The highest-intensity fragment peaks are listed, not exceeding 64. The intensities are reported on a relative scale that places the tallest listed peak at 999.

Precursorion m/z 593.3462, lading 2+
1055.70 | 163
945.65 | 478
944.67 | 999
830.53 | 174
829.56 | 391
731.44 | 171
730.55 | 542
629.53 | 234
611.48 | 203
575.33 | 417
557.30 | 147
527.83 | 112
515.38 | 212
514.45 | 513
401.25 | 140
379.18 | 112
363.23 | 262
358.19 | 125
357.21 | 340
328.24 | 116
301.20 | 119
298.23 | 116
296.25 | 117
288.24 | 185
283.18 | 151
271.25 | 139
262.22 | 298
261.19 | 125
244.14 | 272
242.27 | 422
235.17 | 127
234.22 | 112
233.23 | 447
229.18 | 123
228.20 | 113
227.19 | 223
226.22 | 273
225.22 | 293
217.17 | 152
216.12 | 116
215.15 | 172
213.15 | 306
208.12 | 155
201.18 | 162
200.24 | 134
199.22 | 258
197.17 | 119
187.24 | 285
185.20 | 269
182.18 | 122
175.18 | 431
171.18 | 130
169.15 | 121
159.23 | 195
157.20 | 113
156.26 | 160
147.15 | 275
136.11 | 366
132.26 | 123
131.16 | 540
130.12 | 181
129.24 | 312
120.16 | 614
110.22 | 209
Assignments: 175.18: y1 | 225.22: b2-17 | 242.27: b2 | 271.25: y2-17 | 288.24: y2 | 357.21: b3 | 401.25: y3 | 514.45: y4 | 515.38: y4 isotope | 557.30: b5 | 611.48: y5-18 | 629.53: y5 | 730.55: y6 | 731.44: y6 isotope | 829.56: y7 | 830.53: y7 isotope | 944.67: y8 | 945.65: y8 isotope | 1055.70: y9-17
Call: LQDVTDLILR (prob. 99%)
Calculated mass: 1184.6765 Da; Mass error: +1.1 ppm; Matched intensity: 40%; Cleavages seen: 8 of 9; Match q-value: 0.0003; Order not fixed by the main ion series: L1-Q2

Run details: In terms of species, the sample is from Apis mellifera. Sample details: material: hemocytes; extract: cell-surface tryptic shaving peptides. The peptides come from proteins digested with trypsin. How were the spectra acquired? On Orbitrap Exploris 240, using HCD. Fragments were measured at unit resolution, so match them within 0.5 m/z.